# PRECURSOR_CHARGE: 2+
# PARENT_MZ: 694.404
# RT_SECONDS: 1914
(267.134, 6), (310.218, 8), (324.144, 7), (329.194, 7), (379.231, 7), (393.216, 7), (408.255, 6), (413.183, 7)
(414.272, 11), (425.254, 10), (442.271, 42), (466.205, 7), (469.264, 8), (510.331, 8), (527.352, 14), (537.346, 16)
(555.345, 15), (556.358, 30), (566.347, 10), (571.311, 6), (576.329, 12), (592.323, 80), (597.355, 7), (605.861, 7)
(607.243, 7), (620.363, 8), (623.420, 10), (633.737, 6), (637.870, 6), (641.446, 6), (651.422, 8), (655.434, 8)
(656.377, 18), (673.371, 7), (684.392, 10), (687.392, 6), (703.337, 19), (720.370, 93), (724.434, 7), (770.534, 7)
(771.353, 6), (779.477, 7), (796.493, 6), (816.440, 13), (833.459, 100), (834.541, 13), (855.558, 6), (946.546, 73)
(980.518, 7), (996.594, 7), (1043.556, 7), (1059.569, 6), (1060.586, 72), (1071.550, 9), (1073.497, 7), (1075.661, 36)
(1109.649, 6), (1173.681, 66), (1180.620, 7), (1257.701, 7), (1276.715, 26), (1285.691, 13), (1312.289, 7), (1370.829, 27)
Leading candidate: ITLNLLQQAM(ox)VK
Probability: 0.99
Mods: oxidation on M10
Intensity explained: 62%
Protein match: UMP-CMP kinase (AM587_10010446, W2NY88)
Observed mass: 1386.793 Da
Stretches of unproven order: Q8-A9, M10-K12
Fragment assignments: 833.459 (y7) | 720.370 (y6) | 592.323 (y5) | 946.546 (y8) | 1060.586 (y9) | 1173.681 (y10) | 442.271 (b4) | 703.337 (y6-17) | 656.377 (y6-64) | 537.346 (b5-18) | 555.345 (b5) | 816.440 (y7-17) | 414.272 (a4) | 310.218 (b3-18) | 605.861 (y11-64^2) | 393.216 (y3) | 996.594 (y9-64) | 1257.701 (y11-17) | 779.477 (b7-17) | 1043.556 (y9-17) | 796.493 (b7) | 637.870 (y11^2)

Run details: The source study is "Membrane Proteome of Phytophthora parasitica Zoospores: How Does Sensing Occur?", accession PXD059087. The sample under study is from Phytophthora nicotianae. Recorded for this sample: material: zoospore flagella membrane fraction; time: zoospore stage; medium: V8 liquid medium, then 2% water agar for 7 days, zoospores released in water; extract: membrane-enriched (Mem-PER), SDS-PAGE gel band in-gel tryptic digest. The proteins had been digested by trypsin. MS/MS acquired on timsTOF Pro.